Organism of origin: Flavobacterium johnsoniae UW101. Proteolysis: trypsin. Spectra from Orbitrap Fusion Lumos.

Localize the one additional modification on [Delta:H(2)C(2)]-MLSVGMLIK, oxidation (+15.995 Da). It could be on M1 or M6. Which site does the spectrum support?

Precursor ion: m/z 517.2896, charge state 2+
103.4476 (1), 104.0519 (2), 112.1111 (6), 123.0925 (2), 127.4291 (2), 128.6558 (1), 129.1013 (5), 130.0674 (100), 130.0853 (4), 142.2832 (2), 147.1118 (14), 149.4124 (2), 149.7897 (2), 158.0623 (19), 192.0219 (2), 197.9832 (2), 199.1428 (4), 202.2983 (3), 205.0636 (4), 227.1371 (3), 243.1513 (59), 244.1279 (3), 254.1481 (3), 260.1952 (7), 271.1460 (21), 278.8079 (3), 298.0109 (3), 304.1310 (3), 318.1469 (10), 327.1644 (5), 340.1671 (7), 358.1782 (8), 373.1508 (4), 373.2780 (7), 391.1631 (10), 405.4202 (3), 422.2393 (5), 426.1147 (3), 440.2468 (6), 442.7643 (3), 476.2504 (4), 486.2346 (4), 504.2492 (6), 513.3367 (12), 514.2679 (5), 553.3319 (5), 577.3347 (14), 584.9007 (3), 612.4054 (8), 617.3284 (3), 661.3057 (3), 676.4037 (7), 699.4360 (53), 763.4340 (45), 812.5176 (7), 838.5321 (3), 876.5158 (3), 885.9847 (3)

[Delta:H(2)C(2)]-MLSVGM[Oxidation]LIK, with M6 as the site. With the modification on M6 there is a fit to b1 at 158.0623, b2 at 271.1460 and y7 at 763.4340; with it on M1 there is not.

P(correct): 0.90
Assignments: Imm-M (104.0519); y1-H2O (129.1013); a1 (130.0674); y1-NH3 (130.0853); y1 (147.1118); b1 (158.0623); int(GM[Oxidation]) (205.0636); a2 (243.1513); int(SVG) (244.1279); y2 (260.1952); b2 (271.1460); int(VGM[Oxidation]) (304.1310); int(GM[Oxidation]L) (318.1469); b3-H2O (340.1671); b3 (358.1782); y3 (373.2780); int(SVGM[Oxidation]) (391.1631); y5-CH4SO (513.3367); b5 (514.2679); y5 (577.3347); y6-CH4SO (612.4054); b6 (661.3057); y6 (676.4037); y7-CH4SO (699.4360); y7 (763.4340); y8-CH4SO (812.5176); y8 (876.5158)